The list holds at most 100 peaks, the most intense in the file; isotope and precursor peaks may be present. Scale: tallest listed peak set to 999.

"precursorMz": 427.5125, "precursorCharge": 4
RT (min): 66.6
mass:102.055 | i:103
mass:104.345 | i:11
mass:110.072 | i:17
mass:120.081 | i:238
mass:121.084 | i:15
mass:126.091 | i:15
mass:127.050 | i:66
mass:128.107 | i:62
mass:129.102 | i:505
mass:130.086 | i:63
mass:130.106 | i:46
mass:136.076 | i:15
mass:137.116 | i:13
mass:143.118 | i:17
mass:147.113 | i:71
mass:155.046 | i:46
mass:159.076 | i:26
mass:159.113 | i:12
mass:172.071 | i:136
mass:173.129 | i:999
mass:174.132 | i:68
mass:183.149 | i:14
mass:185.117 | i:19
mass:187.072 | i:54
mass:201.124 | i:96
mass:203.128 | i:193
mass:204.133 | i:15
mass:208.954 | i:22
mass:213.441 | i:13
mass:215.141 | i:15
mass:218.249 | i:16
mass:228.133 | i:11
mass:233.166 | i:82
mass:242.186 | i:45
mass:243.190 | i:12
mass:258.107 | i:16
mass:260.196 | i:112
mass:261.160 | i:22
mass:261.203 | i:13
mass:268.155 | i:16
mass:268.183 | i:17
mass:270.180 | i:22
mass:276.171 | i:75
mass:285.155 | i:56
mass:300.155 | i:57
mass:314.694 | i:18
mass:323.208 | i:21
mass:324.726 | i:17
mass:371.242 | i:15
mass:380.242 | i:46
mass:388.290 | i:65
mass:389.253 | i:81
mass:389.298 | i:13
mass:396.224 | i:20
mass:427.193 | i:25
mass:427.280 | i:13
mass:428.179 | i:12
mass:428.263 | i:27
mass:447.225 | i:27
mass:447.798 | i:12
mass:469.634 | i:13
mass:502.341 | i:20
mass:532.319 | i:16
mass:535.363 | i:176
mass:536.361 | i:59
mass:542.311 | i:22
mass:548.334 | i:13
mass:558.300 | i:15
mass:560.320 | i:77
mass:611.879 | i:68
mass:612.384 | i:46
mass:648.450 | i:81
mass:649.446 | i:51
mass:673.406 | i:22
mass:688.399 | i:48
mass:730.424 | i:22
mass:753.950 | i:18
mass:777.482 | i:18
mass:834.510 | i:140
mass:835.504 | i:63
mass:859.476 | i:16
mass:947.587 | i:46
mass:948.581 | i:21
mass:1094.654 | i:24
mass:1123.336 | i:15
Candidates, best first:
* SLGNIKFIGELFKLK | likely, 70%
* SIGNIKFIGELFKLK | long shot, 30%
Measured neutral mass: 1706.021 Da
Annotation under the best match:
147.113  y1
260.196  y2
388.290  y3
535.363  y4
268.183  y4^2
648.450  y5
324.726  y5^2
777.482  y6
389.253  y6^2
834.510  y7
947.587  y8
1094.654  y9
611.879  y10^2
753.950  y13^2
201.124  b2
129.102  y1-H2O
130.086  y1-NH3
242.186  y2-H2O
380.242  y6-H2O^2
173.129  a2
159.076  internal-GE-CO
172.071  internal-GN
187.072  internal-GE
228.133  internal-NI
233.166  internal-FI-CO
261.160  internal-FI
276.171  internal-KF
285.155  internal-LGN
300.155  internal-IGE
447.225  internal-FIGE
502.341  internal-IKFI
102.055  immonium E
120.081  immonium F
121.084  immonium F M+1
130.106  y1-H2O M+1
174.132  a2 M+1
243.190  y2-H2O M+1
612.384  y10^2 M+1

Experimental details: The sample analysed here came from Homo sapiens. Experimental condition: material: cell lysate; method: SILAC, Q Exactive; silac pair: MCF-10A vs MCF-7. Protein cleavage by trypsin. The experiment used HCD for fragmentation.